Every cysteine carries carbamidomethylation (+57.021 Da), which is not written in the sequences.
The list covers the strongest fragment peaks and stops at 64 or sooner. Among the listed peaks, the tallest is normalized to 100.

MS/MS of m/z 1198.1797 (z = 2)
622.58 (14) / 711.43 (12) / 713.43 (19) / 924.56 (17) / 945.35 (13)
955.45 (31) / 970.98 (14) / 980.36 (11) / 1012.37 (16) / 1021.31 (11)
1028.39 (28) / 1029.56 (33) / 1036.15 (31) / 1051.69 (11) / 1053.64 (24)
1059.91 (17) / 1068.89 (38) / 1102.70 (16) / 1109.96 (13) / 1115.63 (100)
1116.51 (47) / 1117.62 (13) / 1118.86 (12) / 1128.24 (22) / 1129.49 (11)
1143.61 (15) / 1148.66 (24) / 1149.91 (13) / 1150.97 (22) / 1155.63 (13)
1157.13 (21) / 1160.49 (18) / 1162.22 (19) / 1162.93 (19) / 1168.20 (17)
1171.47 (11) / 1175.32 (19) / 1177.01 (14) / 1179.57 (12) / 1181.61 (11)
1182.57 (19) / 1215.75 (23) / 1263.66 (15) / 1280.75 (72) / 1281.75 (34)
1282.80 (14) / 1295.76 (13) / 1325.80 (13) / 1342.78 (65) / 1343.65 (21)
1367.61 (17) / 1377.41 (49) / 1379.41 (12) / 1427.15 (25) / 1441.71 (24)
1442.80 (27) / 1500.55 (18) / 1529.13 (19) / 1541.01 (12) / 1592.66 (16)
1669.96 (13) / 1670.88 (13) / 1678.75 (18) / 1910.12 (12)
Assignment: NVTALNLEVVQVSAEDNILLIK - 90%
Modifications: none | Theoretical neutral mass: 2394.3370 Da | Mass error: +3.3 ppm | Share of listed intensity explained: 36% | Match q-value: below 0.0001 | Protein match: Large ribosomal subunit protein uL3 (rplC, A0AAC9QT12) | Species: Eubacterium limosum | Stretches of unproven order: N1-L7, A14-D16, N17-I18, L19-K22
Explained peaks: 1115.63 = y10 | 1280.75 = b12 | 1342.78 = y12 | 1116.51 = y10 isotope | 1281.75 = b12 isotope | 1441.71 = y13 | 1053.64 = b10 | 1343.65 = y12 isotope | 713.43 = y6 | 1367.61 = b13 | 1263.66 = b12-NH3 | 1669.96 = y15 | 1670.88 = y15 isotope | 1910.12 = b18 | 1541.01 = y14 | 1181.61 = b11

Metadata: Sample species: Eubacterium limosum. Cells lysed (RIPA, urea/thiourea), TCA precipitated, reduced, alkylated, trypsin digested; online 2D LC (high-pH C18 in 8 fractions, then low-pH C18) on Orbitrap Fusion, data-dependent MS/MS. Recorded for this sample: strain: ATCC 8486; genome: CP019962.1; material: cells; treatment: gamma-butyrobetaine as growth substrate; dose: 50 mM; medium: defined anaerobic low salt medium. Enzyme: trypsin. Measured on Orbitrap Fusion. Fragment tolerance: 0.5 m/z.